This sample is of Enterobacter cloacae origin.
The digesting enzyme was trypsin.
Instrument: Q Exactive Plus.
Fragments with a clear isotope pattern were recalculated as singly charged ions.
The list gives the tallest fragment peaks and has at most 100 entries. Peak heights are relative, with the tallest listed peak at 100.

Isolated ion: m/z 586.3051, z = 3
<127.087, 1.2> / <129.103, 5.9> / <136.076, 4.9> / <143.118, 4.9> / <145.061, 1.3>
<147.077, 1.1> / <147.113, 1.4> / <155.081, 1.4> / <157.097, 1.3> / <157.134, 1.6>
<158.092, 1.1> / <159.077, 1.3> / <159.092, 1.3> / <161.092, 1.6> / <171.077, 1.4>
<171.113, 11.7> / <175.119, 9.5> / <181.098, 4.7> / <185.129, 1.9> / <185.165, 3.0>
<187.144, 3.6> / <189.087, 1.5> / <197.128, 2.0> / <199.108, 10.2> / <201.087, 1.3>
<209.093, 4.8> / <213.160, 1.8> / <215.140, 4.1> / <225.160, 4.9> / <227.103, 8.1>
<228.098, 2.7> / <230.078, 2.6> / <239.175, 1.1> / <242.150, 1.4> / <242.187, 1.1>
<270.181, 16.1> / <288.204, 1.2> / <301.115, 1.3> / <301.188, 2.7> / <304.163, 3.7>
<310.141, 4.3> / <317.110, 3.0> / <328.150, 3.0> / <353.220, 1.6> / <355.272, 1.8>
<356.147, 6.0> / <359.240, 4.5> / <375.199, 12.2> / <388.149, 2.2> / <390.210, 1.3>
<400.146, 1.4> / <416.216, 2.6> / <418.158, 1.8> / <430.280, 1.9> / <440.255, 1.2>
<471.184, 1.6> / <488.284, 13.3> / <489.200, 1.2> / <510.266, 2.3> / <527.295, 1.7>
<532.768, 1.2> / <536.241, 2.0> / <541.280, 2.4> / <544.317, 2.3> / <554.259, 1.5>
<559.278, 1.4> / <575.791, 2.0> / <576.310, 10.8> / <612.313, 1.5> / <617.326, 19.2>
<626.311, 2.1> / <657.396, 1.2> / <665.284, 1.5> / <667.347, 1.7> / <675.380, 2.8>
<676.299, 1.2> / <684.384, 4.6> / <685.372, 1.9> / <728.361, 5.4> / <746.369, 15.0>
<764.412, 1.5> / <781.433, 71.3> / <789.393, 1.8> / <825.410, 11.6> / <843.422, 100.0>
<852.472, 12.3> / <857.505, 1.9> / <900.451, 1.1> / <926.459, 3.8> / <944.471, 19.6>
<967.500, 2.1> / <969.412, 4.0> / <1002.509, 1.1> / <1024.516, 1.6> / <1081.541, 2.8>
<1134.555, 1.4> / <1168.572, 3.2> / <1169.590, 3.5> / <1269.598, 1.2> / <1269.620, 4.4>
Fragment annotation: a2 at 143.118; y1-NH3 at 158.092; b2 at 171.113; y1 at 175.119; a3 at 242.187; b3 at 270.181; y2 at 288.204; y3 at 359.240; y4 at 430.280; y5-NH3 at 527.295; y5 at 544.317; y7 at 789.393; y12-H2O at 1168.572; y12-H2O isotope at 1169.590
Assignment: IGVLTSGGDAPGM[Carbamidomethyl]NAAIR
Probability: 0.20
Could also be: IGVLTSGGD[Carbamidomethyl]APGMNAAIR, 0.10
Same sequence; the site is what is uncertain.